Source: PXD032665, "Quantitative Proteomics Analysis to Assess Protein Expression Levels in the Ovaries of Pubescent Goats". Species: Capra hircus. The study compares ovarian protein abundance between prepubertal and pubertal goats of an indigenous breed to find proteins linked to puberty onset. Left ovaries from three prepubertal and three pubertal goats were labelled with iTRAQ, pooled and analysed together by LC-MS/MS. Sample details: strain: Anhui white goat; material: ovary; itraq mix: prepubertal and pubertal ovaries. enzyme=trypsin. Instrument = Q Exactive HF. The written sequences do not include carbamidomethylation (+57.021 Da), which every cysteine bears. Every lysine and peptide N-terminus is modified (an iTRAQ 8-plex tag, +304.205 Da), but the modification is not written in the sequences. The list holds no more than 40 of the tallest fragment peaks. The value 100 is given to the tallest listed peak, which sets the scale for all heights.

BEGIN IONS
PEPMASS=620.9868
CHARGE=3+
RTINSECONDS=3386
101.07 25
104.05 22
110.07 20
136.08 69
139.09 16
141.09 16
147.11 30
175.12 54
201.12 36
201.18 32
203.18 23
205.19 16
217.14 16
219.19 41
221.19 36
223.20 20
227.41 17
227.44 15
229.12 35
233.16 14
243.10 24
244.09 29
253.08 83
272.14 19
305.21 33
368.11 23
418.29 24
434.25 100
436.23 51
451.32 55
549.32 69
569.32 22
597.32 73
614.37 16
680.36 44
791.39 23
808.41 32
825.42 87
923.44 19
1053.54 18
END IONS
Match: EYLDIDQMIFNR [99%]
Chemical formula: C76[13C]7H129N20[15N]O25S | Calculated mass: 1859.9394 Da | Precursor error: -0.5 ppm | Share of listed intensity explained: 59% | Measured neutral mass: 1859.939 Da | Order not fixed by the main ion series: L3-D4, F10-N11
Fragment annotation: 175.12 y1; 436.23 y3; 549.32 y4; 680.36 y5; 808.41 y6; 923.44 y7; 434.25 b1; 597.32 b2; 825.42 b4; 1053.54 b6; 272.14 y2-NH3; 791.39 y6-NH3; 569.32 a2; 201.12 internal-LD-CO; 229.12 internal-LD; 244.09 internal-DQ; 101.07 imm(Q); 104.05 imm(M); 136.08 imm(Y)